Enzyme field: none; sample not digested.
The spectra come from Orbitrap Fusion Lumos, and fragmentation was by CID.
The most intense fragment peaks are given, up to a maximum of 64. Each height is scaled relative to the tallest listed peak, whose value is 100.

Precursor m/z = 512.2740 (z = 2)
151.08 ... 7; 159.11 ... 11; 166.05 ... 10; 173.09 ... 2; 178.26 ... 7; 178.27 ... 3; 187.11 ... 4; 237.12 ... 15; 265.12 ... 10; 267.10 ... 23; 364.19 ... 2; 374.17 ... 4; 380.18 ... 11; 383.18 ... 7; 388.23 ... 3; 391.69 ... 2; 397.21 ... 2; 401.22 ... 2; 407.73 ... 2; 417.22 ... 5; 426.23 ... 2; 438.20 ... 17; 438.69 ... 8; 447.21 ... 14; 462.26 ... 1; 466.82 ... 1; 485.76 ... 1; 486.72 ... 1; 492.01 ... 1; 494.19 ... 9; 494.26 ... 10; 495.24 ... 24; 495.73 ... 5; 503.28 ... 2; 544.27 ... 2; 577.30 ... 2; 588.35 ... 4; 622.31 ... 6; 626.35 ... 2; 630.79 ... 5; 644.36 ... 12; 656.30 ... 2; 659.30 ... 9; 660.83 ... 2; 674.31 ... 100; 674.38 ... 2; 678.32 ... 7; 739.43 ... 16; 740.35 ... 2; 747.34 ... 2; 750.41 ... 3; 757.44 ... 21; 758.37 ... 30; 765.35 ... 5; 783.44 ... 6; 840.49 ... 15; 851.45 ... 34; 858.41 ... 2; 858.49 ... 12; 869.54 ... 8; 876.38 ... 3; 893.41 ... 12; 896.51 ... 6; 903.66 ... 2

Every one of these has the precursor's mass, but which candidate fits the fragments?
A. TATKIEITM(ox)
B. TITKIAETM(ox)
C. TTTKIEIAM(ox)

Answer A: TATKIEITM(ox).

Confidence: near certain, 99%
Identified fragments: 166.05 [y1] | 267.10 [y2] | 380.18 [y3] | 622.31 [y5] | 750.41 [y6] | 851.45 [y7] | 426.23 [y7 2+] | 173.09 [b2] | 644.36 [b6] | 757.44 [b7] | 858.49 [b8] | 417.22 [y7-H2O 2+] | 626.35 [b6-H2O] | 739.43 [b7-H2O] | 840.49 [b8-H2O]
Looks chimeric with: TYVDSSHTI, 2+, precursor 511.74. Ions: 265.12 [b2] | 364.19 [b3] | 544.27 [y5] | 659.30 [y6] | 758.37 [y7]